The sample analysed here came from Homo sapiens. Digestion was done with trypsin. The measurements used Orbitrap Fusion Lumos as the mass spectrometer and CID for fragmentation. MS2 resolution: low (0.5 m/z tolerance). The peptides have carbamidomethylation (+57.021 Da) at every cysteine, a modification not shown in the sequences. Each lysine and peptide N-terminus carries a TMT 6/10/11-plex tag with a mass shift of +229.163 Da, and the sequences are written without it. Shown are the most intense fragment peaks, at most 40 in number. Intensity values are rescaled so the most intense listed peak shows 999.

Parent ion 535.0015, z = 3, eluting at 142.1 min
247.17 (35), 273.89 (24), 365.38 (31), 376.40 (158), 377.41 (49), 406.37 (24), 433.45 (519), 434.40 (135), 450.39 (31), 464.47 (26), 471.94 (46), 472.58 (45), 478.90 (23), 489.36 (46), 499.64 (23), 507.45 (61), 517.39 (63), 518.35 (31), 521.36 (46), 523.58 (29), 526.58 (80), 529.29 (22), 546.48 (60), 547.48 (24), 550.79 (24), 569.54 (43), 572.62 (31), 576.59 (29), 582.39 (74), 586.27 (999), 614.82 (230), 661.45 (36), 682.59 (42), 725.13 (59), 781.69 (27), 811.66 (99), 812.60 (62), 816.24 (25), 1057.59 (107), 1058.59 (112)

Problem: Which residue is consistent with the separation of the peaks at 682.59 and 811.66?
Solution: The two peaks differ by 129.07; this matches glutamate (E), residue mass 129.04.

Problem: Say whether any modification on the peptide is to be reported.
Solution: Nope.

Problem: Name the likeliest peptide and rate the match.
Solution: ILILEMDIGK
P(correct): 99%

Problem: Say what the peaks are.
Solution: 586.27 b8(2+) | 433.45 y2 | 614.82 b9(2+) | 376.40 y1 | 434.40 y2 M+1 | 1057.59 b7 | 811.66 b5 | 812.60 b5 M+1 | 546.48 y3 | 377.41 y1 M+1 | 471.94 b6(2+) | 569.54 b3 | 682.59 b4 | 661.45 y4 | 406.37 b5(2+) | 547.48 y3 M+1 | 273.89 y3(2+)